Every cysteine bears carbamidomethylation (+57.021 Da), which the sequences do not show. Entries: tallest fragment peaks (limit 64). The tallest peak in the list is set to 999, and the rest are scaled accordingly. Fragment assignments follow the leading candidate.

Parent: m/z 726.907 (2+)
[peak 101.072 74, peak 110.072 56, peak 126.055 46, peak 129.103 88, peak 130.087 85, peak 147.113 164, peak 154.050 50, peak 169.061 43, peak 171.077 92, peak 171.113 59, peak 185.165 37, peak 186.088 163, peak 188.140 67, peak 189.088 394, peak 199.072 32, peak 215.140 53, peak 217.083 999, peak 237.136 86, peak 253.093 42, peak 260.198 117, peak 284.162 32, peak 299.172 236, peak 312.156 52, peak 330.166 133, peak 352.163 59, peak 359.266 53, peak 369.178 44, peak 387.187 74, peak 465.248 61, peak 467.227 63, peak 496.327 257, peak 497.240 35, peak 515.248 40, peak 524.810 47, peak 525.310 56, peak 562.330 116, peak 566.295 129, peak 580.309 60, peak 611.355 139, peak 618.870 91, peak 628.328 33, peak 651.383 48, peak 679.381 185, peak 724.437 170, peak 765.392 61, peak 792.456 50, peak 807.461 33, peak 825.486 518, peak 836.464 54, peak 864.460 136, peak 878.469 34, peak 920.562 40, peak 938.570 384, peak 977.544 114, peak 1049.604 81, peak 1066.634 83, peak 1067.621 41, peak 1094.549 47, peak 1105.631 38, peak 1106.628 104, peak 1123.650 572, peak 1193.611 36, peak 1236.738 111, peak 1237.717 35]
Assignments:
* 147.113 = y1
* 260.198 = y2
* 359.266 = y3
* 496.327 = y4
* 611.355 = y5
* 724.437 = y6
* 825.486 = y7
* 938.570 = y8
* 1066.634 = y9
* 1123.650 = y10
* 562.330 = y10++
* 1236.738 = y11
* 618.870 = y11++
* 217.083 = b2
* 330.166 = b3
* 387.187 = b4
* 515.248 = b5
* 628.328 = b6
* 1094.549 = b10
* 1193.611 = b11
* 129.103 = y1-H2O
* 130.087 = y1-NH3
* 920.562 = y8-H2O
* 1049.604 = y9-NH3
* 524.810 = y9-H2O++
* 525.310 = y9-NH3++
* 1105.631 = y10-H2O
* 1106.628 = y10-NH3
* 199.072 = b2-H2O
* 312.156 = b3-H2O
* 369.178 = b4-H2O
* 497.240 = b5-H2O
* 189.088 = a2
* 171.113 = internal IG
* 186.088 = internal GQ
* 215.140 = internal LT
* 237.136 = internal HV
* 253.093 = internal DH
* 299.172 = internal IGQ
* 352.163 = internal DHV
* 465.248 = internal LDHV
* 467.227 = internal TLDH
* 101.072 = immonium Q
* 110.072 = immonium H
Top candidate: SEIGQLTLDHVLK, probability 0.99
Formula: C64H109N17O21; Matched intensity: 82%; Bond coverage: 11 of 12; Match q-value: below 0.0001; Taxon: Gibberella zeae; Precursor neutral mass: 1451.799 Da; Order taken from the database: S1-E2

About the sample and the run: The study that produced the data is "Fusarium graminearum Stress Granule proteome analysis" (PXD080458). The sample was obtained from Fusarium graminearum. Conditions of this sample: extract: stress granule-enriched fraction. Proteolysis: trypsin. Spectrometer: Q Exactive.